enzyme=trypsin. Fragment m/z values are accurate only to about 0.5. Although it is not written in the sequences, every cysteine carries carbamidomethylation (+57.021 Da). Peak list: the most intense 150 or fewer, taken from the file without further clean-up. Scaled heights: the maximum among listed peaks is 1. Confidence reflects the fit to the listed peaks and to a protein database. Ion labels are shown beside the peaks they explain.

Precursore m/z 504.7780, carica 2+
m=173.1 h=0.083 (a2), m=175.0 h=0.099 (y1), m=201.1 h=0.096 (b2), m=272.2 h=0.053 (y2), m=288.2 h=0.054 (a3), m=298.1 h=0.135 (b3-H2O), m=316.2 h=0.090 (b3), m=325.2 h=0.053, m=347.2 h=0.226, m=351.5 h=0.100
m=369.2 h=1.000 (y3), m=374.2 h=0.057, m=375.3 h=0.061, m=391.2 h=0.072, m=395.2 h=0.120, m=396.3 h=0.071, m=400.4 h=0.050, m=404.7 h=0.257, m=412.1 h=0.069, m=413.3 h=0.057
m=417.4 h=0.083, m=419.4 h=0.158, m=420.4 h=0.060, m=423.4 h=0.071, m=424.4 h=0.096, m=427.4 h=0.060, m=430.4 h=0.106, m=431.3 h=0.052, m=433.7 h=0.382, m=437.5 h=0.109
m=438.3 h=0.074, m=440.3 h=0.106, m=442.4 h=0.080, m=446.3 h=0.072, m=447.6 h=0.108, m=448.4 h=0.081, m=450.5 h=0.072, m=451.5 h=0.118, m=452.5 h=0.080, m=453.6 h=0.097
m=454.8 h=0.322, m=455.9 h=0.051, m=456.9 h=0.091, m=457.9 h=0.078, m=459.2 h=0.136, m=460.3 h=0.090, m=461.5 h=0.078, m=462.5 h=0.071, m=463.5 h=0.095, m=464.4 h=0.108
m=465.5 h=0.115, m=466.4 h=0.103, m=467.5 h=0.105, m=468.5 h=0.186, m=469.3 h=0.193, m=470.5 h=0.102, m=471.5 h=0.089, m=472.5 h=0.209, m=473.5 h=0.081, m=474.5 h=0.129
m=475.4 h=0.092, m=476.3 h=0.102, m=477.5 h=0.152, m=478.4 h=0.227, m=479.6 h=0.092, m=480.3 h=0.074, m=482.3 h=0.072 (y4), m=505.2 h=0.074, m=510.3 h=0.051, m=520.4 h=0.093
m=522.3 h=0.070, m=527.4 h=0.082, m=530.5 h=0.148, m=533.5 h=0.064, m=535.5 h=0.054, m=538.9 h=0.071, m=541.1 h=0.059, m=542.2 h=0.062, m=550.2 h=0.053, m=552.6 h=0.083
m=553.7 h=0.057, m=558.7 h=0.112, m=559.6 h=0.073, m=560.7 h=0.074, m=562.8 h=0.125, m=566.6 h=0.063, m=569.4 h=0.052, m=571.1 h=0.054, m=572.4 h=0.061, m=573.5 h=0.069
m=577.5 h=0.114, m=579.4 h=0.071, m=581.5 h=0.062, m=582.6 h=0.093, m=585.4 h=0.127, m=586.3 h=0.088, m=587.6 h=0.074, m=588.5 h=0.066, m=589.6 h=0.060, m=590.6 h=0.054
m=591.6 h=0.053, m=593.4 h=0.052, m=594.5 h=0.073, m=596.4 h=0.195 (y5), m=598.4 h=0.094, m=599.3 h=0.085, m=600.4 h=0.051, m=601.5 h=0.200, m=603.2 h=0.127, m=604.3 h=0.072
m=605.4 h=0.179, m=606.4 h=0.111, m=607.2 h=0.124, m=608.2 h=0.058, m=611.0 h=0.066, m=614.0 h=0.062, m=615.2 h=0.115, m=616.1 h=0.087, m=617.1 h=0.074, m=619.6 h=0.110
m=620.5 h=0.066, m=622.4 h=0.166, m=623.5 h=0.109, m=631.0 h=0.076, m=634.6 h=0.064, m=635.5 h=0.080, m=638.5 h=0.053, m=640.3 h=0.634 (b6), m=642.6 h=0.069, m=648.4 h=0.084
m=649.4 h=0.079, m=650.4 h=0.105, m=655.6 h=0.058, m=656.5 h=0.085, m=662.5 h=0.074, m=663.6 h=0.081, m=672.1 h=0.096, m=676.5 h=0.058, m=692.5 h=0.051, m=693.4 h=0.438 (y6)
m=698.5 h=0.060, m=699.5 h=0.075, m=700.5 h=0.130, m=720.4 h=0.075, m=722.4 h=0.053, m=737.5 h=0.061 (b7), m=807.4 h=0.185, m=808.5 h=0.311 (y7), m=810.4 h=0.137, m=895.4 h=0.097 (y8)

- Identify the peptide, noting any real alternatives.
  ISDPNLPPR, 99%

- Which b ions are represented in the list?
  b2, b3, b6 and b7.

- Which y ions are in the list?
  y1, y2, y3, y4, y5, y6, y7 and y8.